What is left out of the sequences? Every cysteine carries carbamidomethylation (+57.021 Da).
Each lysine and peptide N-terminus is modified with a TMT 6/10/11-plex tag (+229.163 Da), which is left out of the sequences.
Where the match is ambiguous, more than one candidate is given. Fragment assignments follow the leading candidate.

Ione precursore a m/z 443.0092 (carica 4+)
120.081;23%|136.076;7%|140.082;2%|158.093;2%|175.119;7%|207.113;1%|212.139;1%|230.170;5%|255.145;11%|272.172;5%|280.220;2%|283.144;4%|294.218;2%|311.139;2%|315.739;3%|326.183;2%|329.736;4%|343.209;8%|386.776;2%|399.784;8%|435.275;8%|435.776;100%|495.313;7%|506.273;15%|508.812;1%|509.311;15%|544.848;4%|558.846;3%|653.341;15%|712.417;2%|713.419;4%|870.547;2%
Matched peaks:
- imm(F), 120.081
- imm(Y), 136.076
- y1-NH3+, 158.093
- y1+, 175.119
- tag ion, 230.170
- y2-NH3+, 255.145
- y2+, 272.172
- internal FY-CO, 283.144
- b1++, 294.218
- internal FY, 311.139
- y3-NH3+, 326.183
- b2++, 329.736
- y3+, 343.209
- b4++, 435.776
- y4+, 506.273
- b5++, 509.311
- b6++, 558.846
- y5+, 653.341
- b4+, 870.547
Proposed peptides:
- KAPDFVFYAPR (prob. 0.99)
Modified residues: only the fixed ones; Elemental formula: C80[13C]8H131N17[15N]2O19; Monoisotopic mass: 1768.0078 Da; Precursor mass error: -0.0 ppm; Bond coverage: 9 of 10; Precursor neutral mass: 1768.008 Da

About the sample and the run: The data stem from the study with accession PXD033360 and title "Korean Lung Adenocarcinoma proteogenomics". Species sampled: Homo sapiens. Recorded for this sample: material: lung tissue; clinical group: never-smoker lung adenocarcinoma without EGFR or ALK alteration; extract: tryptic peptides, high-pH reversed-phase fraction, global proteome; fraction: 21. The protein sample was treated with trypsin for digestion. Tandem mass spectra were obtained on Q Exactive by means of HCD fragmentation.